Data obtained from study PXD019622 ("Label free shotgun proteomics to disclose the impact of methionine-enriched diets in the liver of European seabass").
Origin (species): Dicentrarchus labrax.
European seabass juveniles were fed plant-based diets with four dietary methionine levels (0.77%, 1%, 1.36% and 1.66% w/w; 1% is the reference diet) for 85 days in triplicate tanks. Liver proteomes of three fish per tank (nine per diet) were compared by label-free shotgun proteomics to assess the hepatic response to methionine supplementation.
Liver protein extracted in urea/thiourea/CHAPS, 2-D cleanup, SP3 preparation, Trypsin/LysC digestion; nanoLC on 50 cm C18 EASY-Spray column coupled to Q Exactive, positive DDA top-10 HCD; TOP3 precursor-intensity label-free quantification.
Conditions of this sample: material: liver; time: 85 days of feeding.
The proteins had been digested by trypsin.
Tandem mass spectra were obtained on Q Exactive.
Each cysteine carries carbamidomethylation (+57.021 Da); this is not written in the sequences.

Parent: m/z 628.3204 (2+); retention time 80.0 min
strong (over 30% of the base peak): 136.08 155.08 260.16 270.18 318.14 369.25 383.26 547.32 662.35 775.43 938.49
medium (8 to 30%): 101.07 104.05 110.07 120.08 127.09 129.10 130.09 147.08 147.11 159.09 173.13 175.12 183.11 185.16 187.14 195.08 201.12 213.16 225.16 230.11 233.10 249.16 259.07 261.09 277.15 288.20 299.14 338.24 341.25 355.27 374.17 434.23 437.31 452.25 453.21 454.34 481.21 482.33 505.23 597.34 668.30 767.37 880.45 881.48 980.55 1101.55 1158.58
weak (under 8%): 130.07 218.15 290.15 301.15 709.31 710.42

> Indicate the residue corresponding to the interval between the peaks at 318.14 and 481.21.
Taking the difference yields 163.07, in agreement with tyrosine (Y), residue mass 163.06.

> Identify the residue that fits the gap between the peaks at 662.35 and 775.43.
gap=113.08; residue=leucine or isoleucine (L/I); residue mass=113.08

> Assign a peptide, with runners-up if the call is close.
PGYYIDITTGR
Confidence: high

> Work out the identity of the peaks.
immonium Y 136.08, b2 155.08, b3 318.14, y6 662.35, y7 775.43, y5 547.32, y8 938.49, a4 453.21, b4 481.21, y10 1158.58, y1 175.12, a2 127.09, y4 434.23, y9 1101.55, a3 290.15, b6 709.31

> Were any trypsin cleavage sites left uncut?
No site was missed.

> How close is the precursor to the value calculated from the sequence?
The calculated m/z equals 628.3195; accordingly, the error equals +1.4 ppm.

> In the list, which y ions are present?
y1, y4, y5, y6, y7, y8, y9 and y10.